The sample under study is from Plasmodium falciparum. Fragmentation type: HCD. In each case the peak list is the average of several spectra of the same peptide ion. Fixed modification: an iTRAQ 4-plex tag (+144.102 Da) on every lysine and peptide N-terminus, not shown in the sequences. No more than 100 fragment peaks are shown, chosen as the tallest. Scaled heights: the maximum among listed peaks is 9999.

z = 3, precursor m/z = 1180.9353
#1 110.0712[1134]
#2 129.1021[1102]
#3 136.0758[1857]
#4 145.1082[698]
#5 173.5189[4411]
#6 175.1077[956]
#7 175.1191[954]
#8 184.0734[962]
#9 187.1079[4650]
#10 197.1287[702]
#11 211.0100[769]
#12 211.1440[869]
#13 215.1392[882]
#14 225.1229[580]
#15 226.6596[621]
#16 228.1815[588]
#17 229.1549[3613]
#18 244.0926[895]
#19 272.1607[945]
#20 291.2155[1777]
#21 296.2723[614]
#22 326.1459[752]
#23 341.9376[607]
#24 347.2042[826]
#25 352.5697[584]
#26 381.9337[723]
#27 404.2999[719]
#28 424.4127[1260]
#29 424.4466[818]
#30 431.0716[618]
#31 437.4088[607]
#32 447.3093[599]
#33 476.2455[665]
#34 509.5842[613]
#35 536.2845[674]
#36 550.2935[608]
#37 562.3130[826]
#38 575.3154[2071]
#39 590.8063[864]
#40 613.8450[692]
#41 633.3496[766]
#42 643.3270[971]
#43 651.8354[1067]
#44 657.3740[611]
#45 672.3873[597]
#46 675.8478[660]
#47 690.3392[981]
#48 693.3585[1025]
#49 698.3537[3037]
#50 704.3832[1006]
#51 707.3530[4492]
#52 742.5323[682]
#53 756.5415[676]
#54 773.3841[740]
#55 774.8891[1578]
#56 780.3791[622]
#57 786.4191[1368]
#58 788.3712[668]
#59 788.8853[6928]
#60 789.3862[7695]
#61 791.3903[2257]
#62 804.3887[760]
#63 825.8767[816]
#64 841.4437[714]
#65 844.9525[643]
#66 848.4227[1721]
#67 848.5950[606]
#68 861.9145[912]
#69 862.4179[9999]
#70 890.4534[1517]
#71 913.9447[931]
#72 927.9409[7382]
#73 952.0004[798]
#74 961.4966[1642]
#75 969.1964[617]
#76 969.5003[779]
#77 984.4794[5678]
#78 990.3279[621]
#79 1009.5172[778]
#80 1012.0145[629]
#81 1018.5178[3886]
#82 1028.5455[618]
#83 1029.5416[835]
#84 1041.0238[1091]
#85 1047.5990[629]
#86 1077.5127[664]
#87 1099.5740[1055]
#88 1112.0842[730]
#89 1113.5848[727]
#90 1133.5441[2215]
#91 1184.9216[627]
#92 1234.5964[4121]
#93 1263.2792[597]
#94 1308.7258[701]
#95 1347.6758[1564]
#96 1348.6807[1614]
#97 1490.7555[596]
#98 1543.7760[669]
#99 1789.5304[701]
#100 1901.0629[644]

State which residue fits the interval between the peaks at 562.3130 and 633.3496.
The gap is 71.0366, which matches alanine (A), residue mass 71.0371.

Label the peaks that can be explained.
* 110.0712 = imm(H)
* 136.0758 = imm(Y)
* 145.1082 = tag ion
* 175.1191 = y(1)
* 197.1287 = internal LT-H2O
* 215.1392 = internal LT
* 244.0926 = internal DGA
* 272.1607 = internal AVT
* 347.2042 = y(3)
* 476.2455 = y(4)
* 562.3130 = b(4)
* 575.3154 = y(5)
* 590.8063 = b(11)-H2O²⁺
* 633.3496 = b(5)
* 643.3270 = b(12)²⁺
* 690.3392 = y(6)
* 698.3537 = b(13)-H2O²⁺
* 704.3832 = b(6)
* 707.3530 = b(13)²⁺
* 773.3841 = y(7)-H2O
* 780.3791 = b(14)-NH3²⁺
* 788.8853 = b(14)²⁺
* 789.3862 = b(14)²⁺+i
* 791.3903 = y(7)
* 841.4437 = b(7)
* 862.4179 = b(15)²⁺
* 890.4534 = y(8)
* 927.9409 = b(16)²⁺
* 961.4966 = y(9)
* 969.5003 = b(8)
* 984.4794 = b(17)²⁺
* 1018.5178 = y(10)
* 1041.0238 = b(18)²⁺
* 1133.5441 = y(11)
* 1234.5964 = y(12)
* 1347.6758 = y(13)
* 1348.6807 = y(13)+i

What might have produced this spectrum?
1) FAAQAAHQGTASQYFMLLLLTDGAVTDVEATR: 99%